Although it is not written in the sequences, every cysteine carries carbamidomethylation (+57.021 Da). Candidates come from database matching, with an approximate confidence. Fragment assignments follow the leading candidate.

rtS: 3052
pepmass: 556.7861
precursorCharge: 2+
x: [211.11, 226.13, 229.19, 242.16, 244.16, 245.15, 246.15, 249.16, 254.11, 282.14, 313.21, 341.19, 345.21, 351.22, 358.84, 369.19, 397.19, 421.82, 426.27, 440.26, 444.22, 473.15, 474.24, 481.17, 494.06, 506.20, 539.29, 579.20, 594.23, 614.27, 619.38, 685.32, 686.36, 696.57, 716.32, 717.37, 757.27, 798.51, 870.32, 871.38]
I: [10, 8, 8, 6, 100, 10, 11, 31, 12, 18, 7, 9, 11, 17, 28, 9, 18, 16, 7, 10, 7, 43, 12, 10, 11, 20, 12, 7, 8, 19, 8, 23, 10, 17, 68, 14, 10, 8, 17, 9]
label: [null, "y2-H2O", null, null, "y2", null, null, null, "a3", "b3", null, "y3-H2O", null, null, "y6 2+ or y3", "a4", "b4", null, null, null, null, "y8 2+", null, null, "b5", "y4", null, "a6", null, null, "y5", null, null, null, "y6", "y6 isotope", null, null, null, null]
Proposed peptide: [-17.0265]-QGLDPIFDPK (prob. 99%)
PTMs: cyclisation to pyroglutamate on the N-terminus
Molecular formula: C52H77N11O16
Calculated mass: 1111.5550 Da
Precursor mass error: +2.4 ppm
Matched intensity: 55%
Cleavages seen: 6 of 9
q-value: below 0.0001
Source protein: Putative sodium/proton-dependent alanine carrier protein YrbD (yrbD, O32060)
Residues: 453-462
Observed mass: 1111.558 Da
Order taken from the database: Q1-G2, F7-D8, P9-K10

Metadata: The sample derives from Bacillus subtilis subsp. subtilis NCIB 3610 = ATCC 6051 = DSM 10. Recorded for this sample: strain: NCIB 3610; material: pellicle biofilm cells; time: 28 h. Digestion was done with trypsin. Method used for fragmentation: HCD. The fragment scans are low resolution (about ±0.5 m/z).